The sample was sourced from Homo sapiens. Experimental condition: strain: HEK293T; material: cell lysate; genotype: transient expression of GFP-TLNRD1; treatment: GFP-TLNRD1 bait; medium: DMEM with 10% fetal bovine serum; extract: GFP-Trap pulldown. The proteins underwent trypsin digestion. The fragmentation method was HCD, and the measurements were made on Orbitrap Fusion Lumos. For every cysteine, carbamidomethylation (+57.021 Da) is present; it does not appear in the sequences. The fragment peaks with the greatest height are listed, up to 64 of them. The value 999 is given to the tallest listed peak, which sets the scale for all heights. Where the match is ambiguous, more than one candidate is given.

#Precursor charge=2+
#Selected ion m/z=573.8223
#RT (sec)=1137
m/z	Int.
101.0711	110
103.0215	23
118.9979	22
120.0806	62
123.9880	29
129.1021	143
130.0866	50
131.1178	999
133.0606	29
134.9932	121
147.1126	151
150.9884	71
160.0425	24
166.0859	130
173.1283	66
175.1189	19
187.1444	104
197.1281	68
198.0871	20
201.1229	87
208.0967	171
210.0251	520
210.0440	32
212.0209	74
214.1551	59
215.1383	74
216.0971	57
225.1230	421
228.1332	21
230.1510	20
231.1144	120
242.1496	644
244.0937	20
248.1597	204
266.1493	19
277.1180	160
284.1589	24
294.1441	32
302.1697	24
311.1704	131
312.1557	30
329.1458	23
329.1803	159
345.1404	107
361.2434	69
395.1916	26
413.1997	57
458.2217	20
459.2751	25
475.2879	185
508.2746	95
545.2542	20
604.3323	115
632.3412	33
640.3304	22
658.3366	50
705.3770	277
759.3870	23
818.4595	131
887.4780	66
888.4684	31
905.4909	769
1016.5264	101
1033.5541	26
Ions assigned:
101.0711: immonium Q
129.1021: y1-H2O
130.0866: y1-NH3
147.1126: y1
173.1283: internal SL-CO
187.1444: internal LT-CO
197.1281: internal LT-H2O
198.0871: internal QS-H2O
201.1229: internal SL
214.1551: a2
215.1383: internal LT
216.0971: internal QS
225.1230: b2-NH3
228.1332: internal NL
230.1510: y2-H2O
242.1496: b2
244.0937: internal EN
248.1597: y2
284.1589: internal SLT-H2O
302.1697: internal SLT
311.1704: b3-H2O
312.1557: b3-NH3
329.1803: b3
345.1404: internal TEN
361.2434: y3
458.2217: internal LTEN
475.2879: y4
508.2746: y9-H2O^2+
604.3323: y5
705.3770: y6
818.4595: y7
887.4780: y8-H2O
888.4684: y8-NH3
905.4909: y8
1016.5264: y9-NH3
1033.5541: y9
Best candidate: LQSLTENLTK (very strong)
Chemical formula: C49H87N13O18
Share of listed intensity explained: 61%
Bond coverage: 9 of 9
Neutral mass: 1145.630 Da
Order not shown by the fragments: none